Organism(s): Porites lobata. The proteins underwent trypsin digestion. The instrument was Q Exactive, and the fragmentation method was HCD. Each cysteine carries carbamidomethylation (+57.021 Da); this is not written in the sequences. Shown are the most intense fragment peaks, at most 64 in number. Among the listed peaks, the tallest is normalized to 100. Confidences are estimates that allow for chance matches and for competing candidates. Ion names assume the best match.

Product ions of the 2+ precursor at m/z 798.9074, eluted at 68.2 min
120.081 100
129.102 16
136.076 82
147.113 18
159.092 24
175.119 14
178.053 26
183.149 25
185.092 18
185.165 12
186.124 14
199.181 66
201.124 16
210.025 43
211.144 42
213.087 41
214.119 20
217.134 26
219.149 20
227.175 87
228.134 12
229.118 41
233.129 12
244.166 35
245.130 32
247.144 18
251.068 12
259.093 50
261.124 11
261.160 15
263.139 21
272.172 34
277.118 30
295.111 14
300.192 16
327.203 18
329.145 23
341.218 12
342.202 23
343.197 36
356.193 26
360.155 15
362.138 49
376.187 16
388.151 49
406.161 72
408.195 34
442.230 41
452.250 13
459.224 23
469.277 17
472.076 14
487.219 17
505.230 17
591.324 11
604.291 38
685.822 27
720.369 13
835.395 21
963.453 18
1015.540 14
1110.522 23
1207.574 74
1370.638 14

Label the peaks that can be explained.
175.119: y1
272.172: y2
591.324: y5
720.369: y6
835.395: y7
963.453: y8
1110.522: y9
1207.574: y10
604.291: y10++
1370.638: y11
685.822: y11++
227.175: b2
469.277: b4-H2O
199.181: a2
408.195: internal YPF
120.081: imm F
136.076: imm Y

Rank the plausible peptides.
ILYPFQDEYGVPR [0.99]

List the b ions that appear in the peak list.
b2.

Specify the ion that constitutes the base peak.
Ion: imm F. m/z: 120.081. Corresponds to the immonium ion of phenylalanine.